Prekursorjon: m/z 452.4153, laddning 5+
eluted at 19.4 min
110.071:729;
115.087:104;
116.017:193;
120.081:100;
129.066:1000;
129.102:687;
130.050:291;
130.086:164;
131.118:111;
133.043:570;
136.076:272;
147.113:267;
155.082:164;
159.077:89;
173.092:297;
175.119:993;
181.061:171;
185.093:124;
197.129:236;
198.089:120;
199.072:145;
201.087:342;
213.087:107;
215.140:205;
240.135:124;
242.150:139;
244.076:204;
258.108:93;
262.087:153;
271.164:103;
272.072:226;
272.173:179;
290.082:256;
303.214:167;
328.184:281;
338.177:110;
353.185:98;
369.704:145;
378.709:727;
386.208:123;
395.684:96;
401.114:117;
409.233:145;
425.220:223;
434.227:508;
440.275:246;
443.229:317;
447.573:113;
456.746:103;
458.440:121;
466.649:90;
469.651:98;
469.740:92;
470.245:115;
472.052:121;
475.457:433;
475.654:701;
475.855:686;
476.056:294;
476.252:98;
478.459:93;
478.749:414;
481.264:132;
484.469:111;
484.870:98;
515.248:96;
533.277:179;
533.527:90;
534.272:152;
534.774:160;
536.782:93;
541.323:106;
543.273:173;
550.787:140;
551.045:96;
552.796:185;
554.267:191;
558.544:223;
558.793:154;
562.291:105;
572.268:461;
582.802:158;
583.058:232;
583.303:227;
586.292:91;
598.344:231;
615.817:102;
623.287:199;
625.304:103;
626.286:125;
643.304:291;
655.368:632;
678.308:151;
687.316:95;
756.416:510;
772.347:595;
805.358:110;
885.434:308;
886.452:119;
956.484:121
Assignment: KQEEGAEIQC(+57.02)EAETGGTHKR [99%]
Theoretical neutral mass: 2257.0393 Da
Precursor mass error: +0.4 ppm
Matched intensity: 55%
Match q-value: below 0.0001
From protein: Transcription termination factor 2 (TTF2, Q9UNY4)
Location: 195-214
Measured neutral mass: 2257.040 Da
Interpreted peaks: y(1) 175.12, y(2) 303.21, y(3) 440.28, y(4) 541.32, y(4)^2+ 271.16, y(5) 598.34, y(6) 655.37, y(6)^2+ 328.18, y(7) 756.42, y(7)^2+ 378.71, y(8)^2+ 443.23, y(9) 956.48, y(9)^2+ 478.75, y(10)^2+ 543.27, y(11)^2+ 623.29, b(3) 386.21, b(4) 515.25, b(5) 572.27, b(6) 643.30, b(7) 772.35, b(8) 885.43, y(7)-H2O^2+ 369.70, y(8)-H2O^2+ 434.23, y(9)-H2O^2+ 469.74, y(10)-H2O^2+ 534.27, b(2)-NH3 240.14, b(2)-H2O^2+ 120.08, b(3)-NH3^2+ 185.09, b(6)-H2O 625.30, b(6)-NH3 626.29, b(12)-H2O^2+ 678.31, internal-GA 129.07, internal-TG 159.08, internal-AE-CO 173.09, internal-AE 201.09, internal-IQ 242.15, internal-QE 258.11, internal-C(+57.02)E-CO 262.09, internal-C(+57.02)E-H2O 272.07, internal-C(+57.02)E 290.08, Imm-H 110.07, Imm-C(cam) 133.04, y(10)-H2O^2+ isotope 534.77

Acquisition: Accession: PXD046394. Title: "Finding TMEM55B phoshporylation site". Sampled organism(s): Homo sapiens. The study asks how the lysosomal protein TMEM55B responds to oxidative stress, including its interactors, phosphorylation and ubiquitination. GFP-tagged wild-type TMEM55B was pulled down from U2OS cells treated with or without sodium arsenite, and the bound proteins were identified by mass spectrometry. Digestion of the proteins employed trypsin. Measured on Orbitrap Fusion Lumos (HCD).